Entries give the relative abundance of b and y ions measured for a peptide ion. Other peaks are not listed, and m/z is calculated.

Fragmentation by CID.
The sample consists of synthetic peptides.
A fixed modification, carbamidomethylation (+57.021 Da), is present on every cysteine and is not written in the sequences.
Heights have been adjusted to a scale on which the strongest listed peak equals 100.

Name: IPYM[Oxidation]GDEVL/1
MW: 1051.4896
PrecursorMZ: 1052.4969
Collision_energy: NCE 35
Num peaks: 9
374.207 2 b3
521.243 8 b4
578.264 2 b5
679.297 7 y6
693.291 24 b6
822.334 31 b7
842.360 10 y7
921.402 100 b8
939.413 25 y8

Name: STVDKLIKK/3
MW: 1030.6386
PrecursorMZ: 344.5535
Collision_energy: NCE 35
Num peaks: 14
147.113 4 y1
189.087 17 b2
251.192 5 y4^2+
275.208 2 y2
288.155 1 b3
315.239 12 y5^2+
322.684 2 b6^2+
372.753 12 y6^2+
388.292 5 y3
403.182 4 b4
422.287 100 y7^2+
443.274 4 b8^2+
472.811 14 y8^2+
501.376 2 y4

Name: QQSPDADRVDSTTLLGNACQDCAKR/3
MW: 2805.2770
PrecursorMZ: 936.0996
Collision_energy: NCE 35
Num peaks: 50
303.214 2 y2
374.251 3 y3
469.203 6 y7^2+
504.721 8 y8^2+
534.282 47 y4
556.236 3 b5
556.752 3 b10^2+
561.743 8 y9^2+
590.253 14 y10^2+
627.273 3 b6
646.795 12 y11^2+
649.309 14 y5
701.316 3 b13^2+
703.337 9 y12^2+
742.300 3 b7
753.861 6 y13^2+
757.858 5 b14^2+
777.367 17 y6
804.385 5 y14^2+
814.400 3 b15^2+
842.910 8 b16^2+
847.901 56 y15^2+
898.401 5 b8
899.932 11 b17^2+
905.415 11 y16^2+
954.949 2 y17^2+
997.470 5 b9
1008.435 22 y8
1015.466 2 b19^2+
1032.999 41 y18^2+
1079.495 2 b20^2+
1090.513 16 y19^2+
1112.497 11 b10
1122.478 25 y9
1126.031 47 y20^2+
1137.009 6 b21^2+
1179.499 100 y10
1183.545 9 y21^2+
1199.529 3 b11
1232.071 38 y22^2+
1252.542 2 b23^2+
1275.587 52 y23^2+
1292.583 30 y11
1300.576 5 b12
1316.590 6 b24^2+
1339.616 2 y24^2+
1405.667 5 y12
1514.708 3 b14
1627.792 5 b15
1694.795 5 y15

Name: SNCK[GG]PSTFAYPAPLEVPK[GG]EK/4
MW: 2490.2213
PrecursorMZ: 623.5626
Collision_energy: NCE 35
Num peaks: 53
202.082 3 b2
276.155 2 y2
302.629 1 b4^2+
308.177 18 y4^2+
351.155 2 b5^2+
357.711 10 y5^2+
362.113 6 b3
394.671 2 b6^2+
407.899 3 y10^3+
422.232 2 y6^2+
445.195 7 b7^2+
462.254 6 y11^3+
478.774 1 y7^2+
485.933 3 y12^3+
518.293 7 y3
518.729 14 b8^2+
527.301 70 y8^2+
534.956 16 y13^3+
554.248 11 b9^2+
562.819 5 y9^2+
568.638 4 y14^3+
597.649 9 y15^3+
604.251 20 b4
611.346 64 y10^2+
615.346 100 y4
630.000 3 y16^3+
635.780 5 b10^2+
684.306 4 b11^2+
692.877 32 y11^2+
701.304 11 b5
710.713 16 y17^3+
714.414 14 y5
719.825 27 b12^2+
728.396 51 y12^2+
739.365 2 b18^3+
764.056 32 y18^3+
768.351 8 b13^2+
788.336 5 b6
801.930 15 y13^2+
824.893 12 b14^2+
843.457 18 y6
852.454 9 y14^2+
889.383 55 b7
895.970 3 y15^2+
938.949 7 b16^2+
944.496 4 y16^2+
956.541 6 y7
1036.452 2 b8
1053.594 5 y8
1107.489 2 b9
1108.544 1 b18^2+
1221.684 1 y10
1270.552 2 b10

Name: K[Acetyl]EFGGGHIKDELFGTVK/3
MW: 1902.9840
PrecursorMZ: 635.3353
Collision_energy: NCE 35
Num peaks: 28
300.155 7 b2
378.177 2 b7^2+
404.250 1 y4
447.224 6 b3
498.767 3 b9^2+
504.245 1 b4
518.787 4 y9^2+
551.319 2 y5
556.280 2 b10^2+
575.329 4 y10^2+
618.288 5 b6
620.801 3 b11^2+
664.403 2 y6
672.370 1 y12^2+
677.344 2 b12^2+
700.880 3 y13^2+
729.391 24 y14^2+
750.878 1 b13^2+
755.347 3 b7
779.388 1 b14^2+
793.445 5 y7
802.925 100 y15^2+
829.912 1 b15^2+
867.446 12 y16^2+
868.431 6 b8
879.446 2 b16^2+
908.472 6 y8
1036.567 3 y9

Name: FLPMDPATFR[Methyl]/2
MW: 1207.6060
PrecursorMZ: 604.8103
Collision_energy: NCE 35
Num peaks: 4
261.160 3 b2
474.734 100 y8^2+
720.367 2 y6
948.461 15 y8

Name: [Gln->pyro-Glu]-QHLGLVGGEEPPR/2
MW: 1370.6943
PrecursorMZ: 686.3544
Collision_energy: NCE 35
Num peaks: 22
249.098 12 b2
272.172 2 y2
362.182 10 b3
369.224 31 y3
419.204 34 b4
420.714 6 y8^2+
498.267 12 y4
505.767 6 y10^2+
532.288 53 b5
562.309 3 y11^2+
627.310 3 y5
630.838 1 y12^2+
631.356 37 b6
741.353 100 y7
745.399 3 b8
840.421 57 y8
874.442 9 b9
953.505 7 y9
1003.484 31 b10
1010.527 21 y10
1100.537 2 b11
1123.611 8 y11